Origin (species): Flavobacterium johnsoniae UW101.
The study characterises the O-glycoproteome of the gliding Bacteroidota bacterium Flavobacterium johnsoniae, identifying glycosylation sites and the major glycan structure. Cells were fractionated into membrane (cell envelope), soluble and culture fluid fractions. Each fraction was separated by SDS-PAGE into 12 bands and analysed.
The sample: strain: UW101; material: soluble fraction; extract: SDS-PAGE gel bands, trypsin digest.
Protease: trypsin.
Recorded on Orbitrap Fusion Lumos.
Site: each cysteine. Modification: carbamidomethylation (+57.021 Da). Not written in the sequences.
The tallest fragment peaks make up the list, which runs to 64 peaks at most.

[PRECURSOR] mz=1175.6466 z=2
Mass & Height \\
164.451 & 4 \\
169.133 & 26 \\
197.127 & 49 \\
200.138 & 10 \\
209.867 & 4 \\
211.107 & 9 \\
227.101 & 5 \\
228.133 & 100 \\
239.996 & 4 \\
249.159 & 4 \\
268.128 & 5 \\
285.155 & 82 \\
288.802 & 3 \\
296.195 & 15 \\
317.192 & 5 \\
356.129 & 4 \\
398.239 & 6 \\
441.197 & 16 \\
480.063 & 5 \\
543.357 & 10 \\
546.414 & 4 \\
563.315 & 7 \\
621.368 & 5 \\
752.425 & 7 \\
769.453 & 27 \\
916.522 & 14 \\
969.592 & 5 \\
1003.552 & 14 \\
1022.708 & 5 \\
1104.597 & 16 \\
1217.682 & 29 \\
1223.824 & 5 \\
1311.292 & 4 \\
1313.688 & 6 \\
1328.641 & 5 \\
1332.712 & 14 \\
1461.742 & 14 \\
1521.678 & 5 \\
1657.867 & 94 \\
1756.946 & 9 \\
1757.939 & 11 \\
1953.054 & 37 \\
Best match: NLGIPVVPVEDITSFPEILGGR(+28.03)
Assignment confidence: fairly high
PTMs: dimethylation on R22; Elemental formula: C108H176N26O32; Theoretical neutral mass: 2349.2944 Da; Mass error: -6.7 ppm; Intensity explained: 89%; Cleavages seen: 14 of 21; Protein: Bifunctional purine biosynthesis protein PurH (purH, A5FJX9); Location: 46-67; Species: Flavobacterium johnsoniae; Precursor neutral mass: 2349.279 Da; Residues whose order the peaks leave open: N1-L2, P5-V6, P8-V9, P16-E17, G20-R22
Fragment ions: 317.19 y3, 543.36 y5, 769.45 y7, 916.52 y8, 1003.55 y9, 1104.60 y10, 1217.68 y11, 1332.71 y12, 1461.74 y13, 1657.87 y15, 1756.95 y16, 1953.05 y18, 228.13 b2, 285.16 b3, 398.24 b4, 752.43 y7-NH3, 211.11 b2-NH3, 268.13 b3-NH3, 200.14 a2, 169.13 int. PV-CO, 197.13 int. PV, 227.10 int. PE, 296.20 int. PVV, 441.20 int. PVED, 1757.94 y16 isotope